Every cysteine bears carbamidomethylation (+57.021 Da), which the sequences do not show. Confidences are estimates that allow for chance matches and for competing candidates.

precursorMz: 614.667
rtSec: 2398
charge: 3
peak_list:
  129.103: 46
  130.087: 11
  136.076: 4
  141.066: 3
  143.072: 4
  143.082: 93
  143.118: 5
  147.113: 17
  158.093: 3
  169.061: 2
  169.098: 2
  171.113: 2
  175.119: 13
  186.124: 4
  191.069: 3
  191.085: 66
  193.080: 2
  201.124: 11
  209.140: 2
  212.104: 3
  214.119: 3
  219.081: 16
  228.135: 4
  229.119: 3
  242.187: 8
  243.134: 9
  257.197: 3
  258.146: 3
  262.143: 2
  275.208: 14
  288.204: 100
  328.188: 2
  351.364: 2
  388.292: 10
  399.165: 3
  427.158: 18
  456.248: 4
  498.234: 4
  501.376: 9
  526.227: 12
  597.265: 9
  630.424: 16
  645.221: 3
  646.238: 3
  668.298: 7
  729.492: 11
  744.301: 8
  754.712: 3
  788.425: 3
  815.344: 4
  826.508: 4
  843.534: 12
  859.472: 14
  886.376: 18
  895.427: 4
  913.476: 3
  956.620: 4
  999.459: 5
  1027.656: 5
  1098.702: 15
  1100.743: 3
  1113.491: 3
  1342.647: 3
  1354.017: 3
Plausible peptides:
#1 SMSSDHVAALNVELLKK - 99%
Molecular formula: C79H136N22O26S | Calculated mass: 1840.9717 Da | Bonds covered: 11 of 16 | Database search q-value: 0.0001 | Order taken from the database: S1-M2, S3-V7
Fragment annotation: 147.113 -> y1; 275.208 -> y2; 388.292 -> y3; 501.376 -> y4; 630.424 -> y5; 729.492 -> y6; 843.534 -> y7; 956.620 -> y8; 1027.656 -> y9; 1098.702 -> y10; 219.081 -> b2; 744.301 -> b7; 815.344 -> b8; 886.376 -> b9; 999.459 -> b10; 1113.491 -> b11; 129.103 -> y1-H2O; 130.087 -> y1-NH3; 257.197 -> y2-H2O; 826.508 -> y7-NH3; 399.165 -> b8-H2O(2+); 191.085 -> a2; 427.158 -> internal-SSDH; 456.248 -> internal-LNVE

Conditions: Sample details: organism: Helicobacter pylori. The protease here was trypsin.